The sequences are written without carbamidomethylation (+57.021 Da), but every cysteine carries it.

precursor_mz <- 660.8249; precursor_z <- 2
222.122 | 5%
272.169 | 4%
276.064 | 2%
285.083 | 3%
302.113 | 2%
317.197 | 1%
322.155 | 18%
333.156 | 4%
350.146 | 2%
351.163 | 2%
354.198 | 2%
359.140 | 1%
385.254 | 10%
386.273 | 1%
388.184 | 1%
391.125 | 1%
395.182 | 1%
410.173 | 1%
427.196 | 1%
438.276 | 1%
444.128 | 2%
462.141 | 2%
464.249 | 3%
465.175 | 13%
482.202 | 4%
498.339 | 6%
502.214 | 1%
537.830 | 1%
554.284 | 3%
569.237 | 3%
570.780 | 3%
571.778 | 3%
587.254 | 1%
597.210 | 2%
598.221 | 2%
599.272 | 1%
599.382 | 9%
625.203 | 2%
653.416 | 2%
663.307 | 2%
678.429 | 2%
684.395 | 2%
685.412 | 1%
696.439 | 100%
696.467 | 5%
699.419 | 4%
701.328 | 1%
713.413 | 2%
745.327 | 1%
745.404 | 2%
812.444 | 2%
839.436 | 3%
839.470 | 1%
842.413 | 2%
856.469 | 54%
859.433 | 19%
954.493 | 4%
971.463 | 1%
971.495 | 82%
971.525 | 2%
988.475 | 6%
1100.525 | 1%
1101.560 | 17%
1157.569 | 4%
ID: YWDCPTIIPR - 99%
Mods: only the fixed ones
Chemical formula: C61H89N15O16S
Calculated monoisotopic mass: 1319.6332 Da
Backbone bonds with an ion: 8 of 9
Source protein: N-acetylmuramoyl-L-alanine amidase (LOC106564993, A0A1S3L7S4)
Position in protein: 303-312
Neutral mass: 1319.635 Da
Assigned peaks:
y2 +PR	272.169
y3 +I	385.254
y4 +I	498.339
y5 +T	599.382
y6 +P	696.439
y7 +C	856.469
y8 +D	971.495
y9 +W	1157.569
b2 +YW	350.146
b3 +D	465.175
b4 +C	625.203
y6-H2O	678.429
y7-NH3	839.436
y9-NH3²⁺	570.780
a2	322.155
a4	597.210
internal DC	276.064
internal WD	302.113
internal CPT	359.140
internal WDC	462.141

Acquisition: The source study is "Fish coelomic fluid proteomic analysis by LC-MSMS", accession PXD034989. Proteolysis was carried out with trypsin. Analysis was carried out on timsTOF Pro.